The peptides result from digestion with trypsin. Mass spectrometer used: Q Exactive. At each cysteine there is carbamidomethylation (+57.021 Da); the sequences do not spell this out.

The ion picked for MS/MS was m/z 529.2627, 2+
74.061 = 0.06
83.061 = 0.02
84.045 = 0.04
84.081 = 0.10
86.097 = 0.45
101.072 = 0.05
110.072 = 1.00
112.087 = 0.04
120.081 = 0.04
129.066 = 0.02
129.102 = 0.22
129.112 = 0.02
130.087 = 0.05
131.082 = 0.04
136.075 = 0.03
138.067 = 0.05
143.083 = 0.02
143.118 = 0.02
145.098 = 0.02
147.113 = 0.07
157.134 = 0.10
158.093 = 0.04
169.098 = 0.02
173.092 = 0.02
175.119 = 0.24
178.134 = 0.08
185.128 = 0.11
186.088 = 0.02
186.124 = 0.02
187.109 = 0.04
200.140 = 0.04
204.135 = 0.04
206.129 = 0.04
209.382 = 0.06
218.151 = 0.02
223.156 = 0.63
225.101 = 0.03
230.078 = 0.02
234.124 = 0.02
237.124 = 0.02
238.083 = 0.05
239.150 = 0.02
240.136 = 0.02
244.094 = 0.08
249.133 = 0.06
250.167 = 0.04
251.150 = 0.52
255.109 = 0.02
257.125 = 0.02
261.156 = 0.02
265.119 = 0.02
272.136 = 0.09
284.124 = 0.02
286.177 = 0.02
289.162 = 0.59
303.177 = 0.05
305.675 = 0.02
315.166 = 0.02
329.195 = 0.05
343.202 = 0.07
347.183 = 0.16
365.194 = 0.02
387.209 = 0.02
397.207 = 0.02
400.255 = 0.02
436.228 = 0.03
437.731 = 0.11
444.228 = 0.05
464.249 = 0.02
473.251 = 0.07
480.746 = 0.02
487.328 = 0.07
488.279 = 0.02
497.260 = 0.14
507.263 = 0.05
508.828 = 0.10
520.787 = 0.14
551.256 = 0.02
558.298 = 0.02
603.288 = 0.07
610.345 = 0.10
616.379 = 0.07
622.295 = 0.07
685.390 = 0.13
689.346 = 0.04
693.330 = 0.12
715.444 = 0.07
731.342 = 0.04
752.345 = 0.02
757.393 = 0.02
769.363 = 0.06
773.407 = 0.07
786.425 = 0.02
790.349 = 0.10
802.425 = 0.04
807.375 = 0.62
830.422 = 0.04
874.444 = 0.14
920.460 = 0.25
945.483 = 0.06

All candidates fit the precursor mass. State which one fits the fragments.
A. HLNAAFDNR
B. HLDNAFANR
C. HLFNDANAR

A.

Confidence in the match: 0.99
Assigned peaks: 86.097 immonium L/I | 110.072 immonium H | 112.087 immonium R-NH3 | 120.081 immonium F | 129.112 immonium R | 143.083 internal-AA | 158.093 y1-NH3 | 175.119 y1 | 186.088 internal-NA | 223.156 a2 | 230.078 internal-DN | 251.150 b2 | 257.125 internal-NAA | 272.136 y2-NH3 | 289.162 y2 | 347.183 b3-H2O | 365.194 b3 | 436.228 b4 | 507.263 b5 | 551.256 y4 | 622.295 y5 | 693.330 y6 | 769.363 b7 | 790.349 y7-NH3 | 807.375 y7 | 920.460 y8